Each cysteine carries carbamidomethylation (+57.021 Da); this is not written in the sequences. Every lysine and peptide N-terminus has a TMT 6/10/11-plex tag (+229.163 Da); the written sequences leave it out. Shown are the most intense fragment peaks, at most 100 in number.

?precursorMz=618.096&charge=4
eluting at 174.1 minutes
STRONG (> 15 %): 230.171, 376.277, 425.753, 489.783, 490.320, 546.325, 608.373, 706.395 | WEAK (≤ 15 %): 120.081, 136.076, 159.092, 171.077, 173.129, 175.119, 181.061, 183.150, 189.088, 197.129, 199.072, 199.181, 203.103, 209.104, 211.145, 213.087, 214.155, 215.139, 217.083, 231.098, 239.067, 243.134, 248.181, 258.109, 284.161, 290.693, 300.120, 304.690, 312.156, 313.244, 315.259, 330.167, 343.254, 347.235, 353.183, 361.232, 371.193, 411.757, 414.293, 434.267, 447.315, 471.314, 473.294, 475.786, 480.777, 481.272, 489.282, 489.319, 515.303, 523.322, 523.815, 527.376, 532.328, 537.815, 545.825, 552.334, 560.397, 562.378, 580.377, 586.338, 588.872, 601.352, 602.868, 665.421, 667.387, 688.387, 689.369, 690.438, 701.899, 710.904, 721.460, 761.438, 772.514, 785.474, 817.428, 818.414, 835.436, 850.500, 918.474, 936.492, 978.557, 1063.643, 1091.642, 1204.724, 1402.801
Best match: IQHLEQLLESITESENK (confidence 99%)
Elemental formula: C102[13C]8H183N25[15N]2O36 | Calculated monoisotopic mass: 2468.3528 Da | Explained intensity: 79% | Cleavages seen: 15 of 16 | From protein: Nesprin-2 (SYNE2, Q8WXH0) | Protein positions: 5162-5178 | Order not shown by the fragments: S14-E15
What each peak is:
189.088 → int. ES-CO
197.129 → int. IT-H2O
199.072 → int. ES-H2O
203.103 → int. TE-CO
213.087 → int. TE-H2O
215.139 → int. IT
217.083 → int. ES
230.171 → intact tag
231.098 → int. TE
243.134 → int. LE
258.109 → int. EQ
304.690 → b3++
312.156 → int. LES-H2O
315.259 → a1
330.167 → int. LES
343.254 → b1
353.183 → int. LEQ-H2O
361.232 → b4++
371.193 → int. LEQ
376.277 → y1
425.753 → b5++
471.314 → b2
473.294 → y2-NH3
480.777 → b6-H2O++
481.272 → b6-NH3++
489.783 → b6++
490.320 → y2
537.815 → b7-NH3++
546.325 → b7++
580.377 → a3
601.352 → y3-H2O
602.868 → b8++
608.373 → b3
667.387 → b9++
688.387 → y4-H2O
689.369 → y4-NH3
701.899 → b10-H2O++
706.395 → y4
710.904 → b10++
721.460 → b4
817.428 → y5-H2O
818.414 → y5-NH3
835.436 → y5
850.500 → b5
918.474 → y6-H2O
936.492 → y6
978.557 → b6
1063.643 → a7
1091.642 → b7
1204.724 → b8
1402.801 → b10-H2O

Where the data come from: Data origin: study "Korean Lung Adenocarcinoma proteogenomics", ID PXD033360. Taxonomy: Homo sapiens. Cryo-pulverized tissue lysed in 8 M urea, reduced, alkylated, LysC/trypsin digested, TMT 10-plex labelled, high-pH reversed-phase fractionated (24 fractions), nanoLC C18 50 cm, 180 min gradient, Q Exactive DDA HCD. The sample: material: lung tissue; clinical group: never-smoker lung adenocarcinoma without EGFR or ALK alteration; extract: tryptic peptides, high-pH reversed-phase fraction, global proteome; fraction: 8. The proteins were cleaved with trypsin. Which instrument and fragmentation? Q Exactive and HCD.